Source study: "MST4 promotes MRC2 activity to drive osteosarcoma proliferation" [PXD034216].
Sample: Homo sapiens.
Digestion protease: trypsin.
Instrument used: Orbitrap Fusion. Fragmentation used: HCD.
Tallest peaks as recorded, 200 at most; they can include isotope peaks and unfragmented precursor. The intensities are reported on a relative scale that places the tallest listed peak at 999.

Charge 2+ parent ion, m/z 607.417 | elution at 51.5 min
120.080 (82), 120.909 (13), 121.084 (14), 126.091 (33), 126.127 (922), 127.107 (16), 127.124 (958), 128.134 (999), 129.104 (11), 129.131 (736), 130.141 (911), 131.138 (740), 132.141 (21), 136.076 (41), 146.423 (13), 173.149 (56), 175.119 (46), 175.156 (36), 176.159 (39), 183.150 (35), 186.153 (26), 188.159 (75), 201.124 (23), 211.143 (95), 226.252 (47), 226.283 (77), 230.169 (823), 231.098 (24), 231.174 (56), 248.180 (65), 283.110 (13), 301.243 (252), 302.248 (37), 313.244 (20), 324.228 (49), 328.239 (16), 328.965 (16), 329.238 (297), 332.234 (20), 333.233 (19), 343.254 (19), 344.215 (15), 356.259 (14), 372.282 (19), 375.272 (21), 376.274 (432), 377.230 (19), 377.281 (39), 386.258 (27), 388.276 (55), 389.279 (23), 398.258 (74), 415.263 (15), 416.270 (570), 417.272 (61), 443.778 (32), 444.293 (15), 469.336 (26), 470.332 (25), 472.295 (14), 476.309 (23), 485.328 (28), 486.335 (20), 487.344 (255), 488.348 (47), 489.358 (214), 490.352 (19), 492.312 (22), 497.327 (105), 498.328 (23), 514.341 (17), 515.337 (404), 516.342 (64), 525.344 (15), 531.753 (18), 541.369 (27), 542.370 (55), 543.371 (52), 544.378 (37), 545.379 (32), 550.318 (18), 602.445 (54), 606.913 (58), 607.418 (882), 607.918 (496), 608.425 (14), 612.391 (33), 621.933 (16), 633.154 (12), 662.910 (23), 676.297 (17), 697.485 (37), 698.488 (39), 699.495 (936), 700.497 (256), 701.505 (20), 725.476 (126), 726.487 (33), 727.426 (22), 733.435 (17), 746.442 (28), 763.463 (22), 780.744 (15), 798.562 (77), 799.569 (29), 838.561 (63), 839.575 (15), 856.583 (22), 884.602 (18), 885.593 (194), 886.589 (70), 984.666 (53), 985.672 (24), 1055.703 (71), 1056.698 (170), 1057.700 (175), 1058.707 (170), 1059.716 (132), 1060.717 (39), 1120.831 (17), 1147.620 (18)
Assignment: (+229.16)-VSVPLLK(+229.16) 99%
Modifications: a TMT 6/10/11-plex tag on the N-terminus and a TMT 6/10/11-plex tag on K7 | Formula: C52[13C]8H106N10[15N]2O13 | Calculated mass: 1212.8211 Da | Share of listed intensity explained: 82% | Bond coverage: 6 of 6 | Source protein: Tubulin-specific chaperone D (TBCD, Q9BTW9) | Protein positions: 1039-1045 | Protein's organism: Homo sapiens | Neutral mass: 1212.819 Da | Residues the ladder does not order: none
What each peak is:
376.274: y1
489.358: y2
602.445: y3
699.495: y4
798.562: y5
885.593: y6
329.238: b1
416.270: b2
515.337: b3
612.391: b4
725.476: b5
838.561: b6
398.258: b2-H2O
497.327: b3-H2O
301.243: a1
388.276: a2
487.344: a3
607.418: prec++
183.150: internal PL-CO
211.143: internal PL
324.228: internal PLL
230.169: tag ion
126.127: tag reporter
127.124: tag reporter
128.134: tag reporter
129.131: tag reporter
130.141: tag reporter
131.138: tag reporter
132.141: tag reporter isotope
231.174: tag ion isotope
302.248: a1 isotope
377.281: y1 isotope
389.279: a2 isotope
417.272: b2 isotope
488.348: a3 isotope
498.328: b3-H2O isotope
516.342: b3 isotope
607.918: prec++ isotope
608.425: prec++ 2nd isotope
700.497: y4 isotope
701.505: y4 2nd isotope
799.569: y5 isotope
886.589: y6 isotope